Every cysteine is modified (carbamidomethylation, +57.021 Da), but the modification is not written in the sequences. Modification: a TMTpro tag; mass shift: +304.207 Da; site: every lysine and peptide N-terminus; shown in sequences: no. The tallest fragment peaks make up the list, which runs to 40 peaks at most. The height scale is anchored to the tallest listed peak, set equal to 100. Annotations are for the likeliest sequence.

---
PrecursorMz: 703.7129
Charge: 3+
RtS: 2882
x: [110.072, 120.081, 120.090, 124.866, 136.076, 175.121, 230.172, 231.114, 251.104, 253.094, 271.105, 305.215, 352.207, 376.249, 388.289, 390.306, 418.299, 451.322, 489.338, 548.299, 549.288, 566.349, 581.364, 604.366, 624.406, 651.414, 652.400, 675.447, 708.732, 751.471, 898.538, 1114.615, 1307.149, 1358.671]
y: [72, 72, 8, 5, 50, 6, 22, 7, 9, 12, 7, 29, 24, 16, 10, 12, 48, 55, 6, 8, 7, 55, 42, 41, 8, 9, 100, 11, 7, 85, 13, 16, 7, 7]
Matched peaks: y1 +K at 451.322, y2 +D at 566.349, y3^2 +H at 352.207, y8 at 1358.671, b1 +L at 418.299, b2 +Y at 581.364, b3 +A at 652.400, b4 +V at 751.471, b5 +F at 898.538, b7 +TD at 1114.615, a1 at 390.306, a3 at 624.406, internal HD at 253.094, Imm-H at 110.072, Imm-F at 120.081, Imm-Y at 136.076, cleaved tag at 305.215
Shortlist: {"LYAVFTDYEHDK": 0.99}
Calculated mass: 2108.1076 Da
Share of listed intensity explained: 79%
Bonds covered: 9 of 11
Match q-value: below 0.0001
Protein's organism: Mus musculus
Neutral mass: 2108.117 Da
Stretches of unproven order: T6-D7, Y8-E9

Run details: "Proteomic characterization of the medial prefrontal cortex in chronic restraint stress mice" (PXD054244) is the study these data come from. The analysed material came from Mus musculus. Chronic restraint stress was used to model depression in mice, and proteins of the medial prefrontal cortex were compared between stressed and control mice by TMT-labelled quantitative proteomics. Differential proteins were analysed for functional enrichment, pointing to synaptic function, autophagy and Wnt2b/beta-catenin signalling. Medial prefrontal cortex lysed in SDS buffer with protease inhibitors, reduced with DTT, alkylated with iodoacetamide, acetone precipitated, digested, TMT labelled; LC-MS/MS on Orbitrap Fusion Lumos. Sample details: material: medial prefrontal cortex. The protease here was trypsin. The instrument in this experiment was Orbitrap Fusion Lumos.